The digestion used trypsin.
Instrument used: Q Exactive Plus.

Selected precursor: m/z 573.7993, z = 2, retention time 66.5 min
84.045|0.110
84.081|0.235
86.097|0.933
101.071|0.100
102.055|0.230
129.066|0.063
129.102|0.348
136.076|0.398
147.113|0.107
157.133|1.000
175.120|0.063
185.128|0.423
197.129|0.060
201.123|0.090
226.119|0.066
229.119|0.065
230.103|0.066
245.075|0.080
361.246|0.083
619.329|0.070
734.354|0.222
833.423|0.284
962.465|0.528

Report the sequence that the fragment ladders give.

In neutral form, the 2+ precursor at m/z 573.7993 has a mass of 1145.584 Da.

y ions: C-terminus first, starting mass water plus a proton (19.018):
y1 147.113: +128.095 = K
y3 361.246: +214.133 = possibly L/I + T
y5 619.329: +258.083 = maybe E + E
y6 734.354: +115.025 = D
y7 833.423: +99.069 = V
y8 962.465: +129.042 = E
Step from the final y ion to the whole peptide (MH+): 184.13 = possibly A + L/I

Sequence with mass gaps: <gap 184.13>EVD<gap 258.083><gap 214.133>K.

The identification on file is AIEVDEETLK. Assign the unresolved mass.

AI accounts for the 184.13 gap (calc. 184.121).
EE accounts for the 258.083 gap (calc. 258.085).
TL accounts for the 214.133 gap (calc. 214.132).
Total: 1145.582 Da calculated, 1145.584 Da from the precursor.

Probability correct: 0.99
Fragment annotation: 147.113 y1 | 361.246 y3 | 619.329 y5 | 734.354 y6 | 833.423 y7 | 962.465 y8 | 185.128 b2 | 129.102 y1-H2O | 157.133 a2 | 201.123 internal EV-CO | 229.119 internal EV | 245.075 internal DE | 84.045 Imm-E-H2O | 84.081 Imm-K-NH3 | 86.097 Imm-L/I | 102.055 Imm-E